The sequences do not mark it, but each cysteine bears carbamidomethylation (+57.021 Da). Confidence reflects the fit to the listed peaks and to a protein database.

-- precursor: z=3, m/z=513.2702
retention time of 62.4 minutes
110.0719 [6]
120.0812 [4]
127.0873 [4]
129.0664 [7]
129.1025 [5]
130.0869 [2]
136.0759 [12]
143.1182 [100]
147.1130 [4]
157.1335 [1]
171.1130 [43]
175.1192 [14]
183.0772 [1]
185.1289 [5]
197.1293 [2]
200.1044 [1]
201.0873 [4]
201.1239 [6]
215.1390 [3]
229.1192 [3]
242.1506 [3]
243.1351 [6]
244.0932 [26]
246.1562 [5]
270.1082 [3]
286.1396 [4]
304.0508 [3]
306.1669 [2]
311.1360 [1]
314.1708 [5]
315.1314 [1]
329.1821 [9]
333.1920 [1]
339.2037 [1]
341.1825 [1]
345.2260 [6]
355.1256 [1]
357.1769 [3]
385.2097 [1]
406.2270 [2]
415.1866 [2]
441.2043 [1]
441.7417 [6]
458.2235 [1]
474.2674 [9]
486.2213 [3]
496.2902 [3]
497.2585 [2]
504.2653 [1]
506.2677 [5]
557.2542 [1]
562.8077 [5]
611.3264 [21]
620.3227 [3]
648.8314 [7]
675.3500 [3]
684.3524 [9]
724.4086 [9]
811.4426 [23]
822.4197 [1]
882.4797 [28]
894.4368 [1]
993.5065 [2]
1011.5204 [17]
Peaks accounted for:
175.1192  y1
246.1562  y2
345.2260  y3
474.2674  y4
611.3264  y5
306.1669  y5^2
724.4086  y6
811.4426  y7
406.2270  y7^2
882.4797  y8
441.7417  y8^2
1011.5204  y9
506.2677  y9^2
562.8077  y10^2
620.3227  y11^2
648.8314  y12^2
684.3524  y13^2
171.1130  b2
242.1506  b3
993.5065  y9-H2O
497.2585  y9-H2O^2
675.3500  y13-H2O^2
143.1182  a2
129.0664  internal-AG
183.0772  internal-EA-H2O
201.0873  internal-EA
201.1239  internal-SL
215.1390  internal-LE-CO
229.1192  internal-DL
243.1351  internal-LE
244.0932  internal-AGD
286.1396  internal-GDL
314.1708  internal-LEA
357.1769  internal-AGDL
110.0719  H immonium
Match: AVAGDLEASLHEVAR (0.99)
Modifications: none
Elemental formula: C65H108N20O23
Share of listed intensity explained: 83%
Backbone bonds with an ion: 13 of 14
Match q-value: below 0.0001
Source protein: Nitrilase/cyanide hydratase and apolipoprotein N-acyltransferase (Pden_2130, A1B3X8)
Taxon: Paracoccus denitrificans
Neutral mass: 1536.789 Da
Stretches of unproven order: A1-V2

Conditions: The biological material was derived from Paracoccus denitrificans PD1222. Cleavage enzyme: trypsin. Instrument | Q Exactive.